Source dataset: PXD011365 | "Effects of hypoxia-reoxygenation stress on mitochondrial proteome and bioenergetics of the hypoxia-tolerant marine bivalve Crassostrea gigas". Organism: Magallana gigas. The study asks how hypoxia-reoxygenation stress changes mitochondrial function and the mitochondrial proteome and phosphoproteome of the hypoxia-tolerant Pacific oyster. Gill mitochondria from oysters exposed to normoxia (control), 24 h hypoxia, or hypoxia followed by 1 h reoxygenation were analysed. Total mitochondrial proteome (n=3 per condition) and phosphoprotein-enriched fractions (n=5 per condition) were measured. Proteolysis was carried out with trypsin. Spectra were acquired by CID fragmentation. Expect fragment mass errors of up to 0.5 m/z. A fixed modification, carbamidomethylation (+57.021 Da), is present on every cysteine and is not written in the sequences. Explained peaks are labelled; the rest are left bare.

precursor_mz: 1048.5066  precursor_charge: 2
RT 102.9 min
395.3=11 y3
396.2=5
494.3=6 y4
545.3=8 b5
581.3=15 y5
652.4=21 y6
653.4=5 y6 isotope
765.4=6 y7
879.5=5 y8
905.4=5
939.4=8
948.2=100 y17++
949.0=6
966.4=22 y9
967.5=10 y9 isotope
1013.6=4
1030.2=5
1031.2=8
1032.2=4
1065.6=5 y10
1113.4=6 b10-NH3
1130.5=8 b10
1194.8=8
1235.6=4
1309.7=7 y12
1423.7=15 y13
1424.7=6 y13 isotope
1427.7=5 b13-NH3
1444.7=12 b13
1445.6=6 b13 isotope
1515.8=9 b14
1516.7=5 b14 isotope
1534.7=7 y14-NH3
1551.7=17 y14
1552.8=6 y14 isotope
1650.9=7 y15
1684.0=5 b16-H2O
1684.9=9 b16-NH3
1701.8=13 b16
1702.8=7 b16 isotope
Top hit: SNPFVQNDEVSNIASVGYR, probability 0.99
Calculated monoisotopic mass: 2094.9970 Da; Explained intensity: 86%; Order not fixed by the main ion series: S1-N2, P3-F4, D8-E9, G17-R19